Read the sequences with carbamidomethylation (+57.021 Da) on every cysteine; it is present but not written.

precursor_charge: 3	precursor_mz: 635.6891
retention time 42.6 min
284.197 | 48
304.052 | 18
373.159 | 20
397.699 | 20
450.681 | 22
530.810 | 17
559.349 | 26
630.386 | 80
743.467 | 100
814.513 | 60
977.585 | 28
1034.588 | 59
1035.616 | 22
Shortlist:
- ALVMGASAGLGYAIAEALVK (prob. 90%)
Modifications: none
Molecular formula: C86H145N21O25S
Precursor error: +0.7 ppm
Source protein: Oxidoreductase, short chain dehydrogenase/reductase family (MXAN_0915, Q1DDU7)
Protein's organism: Myxococcus xanthus
Measured neutral mass: 1904.045 Da
Peak assignments: b3 = 284.197 | y5 = 559.349 | y6 = 630.386 | y7 = 743.467 | y8 = 814.513 | y9 = 977.585 | y10 = 1034.588

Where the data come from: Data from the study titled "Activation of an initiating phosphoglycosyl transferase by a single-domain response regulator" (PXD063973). The origin of the sample is Myxococcus xanthus DK 1622. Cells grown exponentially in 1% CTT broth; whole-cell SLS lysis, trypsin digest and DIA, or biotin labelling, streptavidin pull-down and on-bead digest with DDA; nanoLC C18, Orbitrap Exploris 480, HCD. Experimental condition: strain: DK1622 background; material: cells. Proteolysis: trypsin. Precursors were fragmented using HCD; instrument: Orbitrap Exploris 480.